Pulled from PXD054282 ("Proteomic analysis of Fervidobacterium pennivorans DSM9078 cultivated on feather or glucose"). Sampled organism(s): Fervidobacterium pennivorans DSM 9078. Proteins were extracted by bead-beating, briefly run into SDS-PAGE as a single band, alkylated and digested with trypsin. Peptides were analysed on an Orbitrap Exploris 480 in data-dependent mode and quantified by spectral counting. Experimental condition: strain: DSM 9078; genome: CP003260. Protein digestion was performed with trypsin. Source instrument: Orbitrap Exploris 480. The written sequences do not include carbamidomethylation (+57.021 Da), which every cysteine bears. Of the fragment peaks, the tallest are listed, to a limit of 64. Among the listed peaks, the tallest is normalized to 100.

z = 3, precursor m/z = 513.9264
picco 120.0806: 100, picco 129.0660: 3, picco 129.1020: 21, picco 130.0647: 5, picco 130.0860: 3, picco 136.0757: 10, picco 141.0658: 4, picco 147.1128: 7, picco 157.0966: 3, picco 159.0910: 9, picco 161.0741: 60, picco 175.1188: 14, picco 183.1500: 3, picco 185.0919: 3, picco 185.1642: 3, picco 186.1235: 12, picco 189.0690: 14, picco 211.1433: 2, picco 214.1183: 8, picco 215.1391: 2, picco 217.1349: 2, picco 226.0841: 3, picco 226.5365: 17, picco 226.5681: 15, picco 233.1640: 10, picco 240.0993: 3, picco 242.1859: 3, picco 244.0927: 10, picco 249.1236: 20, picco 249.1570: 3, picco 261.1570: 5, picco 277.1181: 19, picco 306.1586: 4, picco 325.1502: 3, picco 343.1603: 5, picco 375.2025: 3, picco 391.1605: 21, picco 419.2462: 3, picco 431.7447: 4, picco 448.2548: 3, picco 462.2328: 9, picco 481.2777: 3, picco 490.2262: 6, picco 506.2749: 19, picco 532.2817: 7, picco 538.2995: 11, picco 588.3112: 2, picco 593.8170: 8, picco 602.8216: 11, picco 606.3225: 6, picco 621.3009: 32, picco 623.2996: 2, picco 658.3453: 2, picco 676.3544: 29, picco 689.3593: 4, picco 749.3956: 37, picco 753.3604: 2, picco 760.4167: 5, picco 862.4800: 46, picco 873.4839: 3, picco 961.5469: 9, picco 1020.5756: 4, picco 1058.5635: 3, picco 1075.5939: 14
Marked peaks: y1 +R 175.1188 | y2 +M 306.1586 | y3 +I 419.2462 | y4 +S 506.2749 | y5 +D 621.3009 | y6 +K 749.3956 | y6++ 375.2025 | y7 +L 862.4800 | y7++ 431.7447 | y8 +V 961.5469 | y8++ 481.2777 | y9 +N 1075.5939 | y9++ 538.2995 | y10++ +E 602.8216 | y11++ +F 676.3544 | b2 +GM 189.0690 | y9-NH3 1058.5635 | y10-H2O++ 593.8170 | a2 161.0741 | int(NV-CO) 186.1235 | int(NV) 214.1183 | int(EN-H2O) 226.0841 | int(LK) 242.1859 | int(EN) 244.0927 | int(FE-CO) 249.1236 | int(FE) 277.1181 | int(ENV-H2O) 325.1502 | int(ENV) 343.1603 | int(FEN) 391.1605 | int(FENV) 490.2262 | F immonium 120.0806
Candidate: GMFENVLKDSIMR, confident
Modifications: none
Error: -0.7 ppm
Intensity explained: 75%
Cleavages seen: 11 of 12
Species: Fervidobacterium pennivorans
Neutral mass: 1538.757 Da
Residues the ladder does not order: G1-M2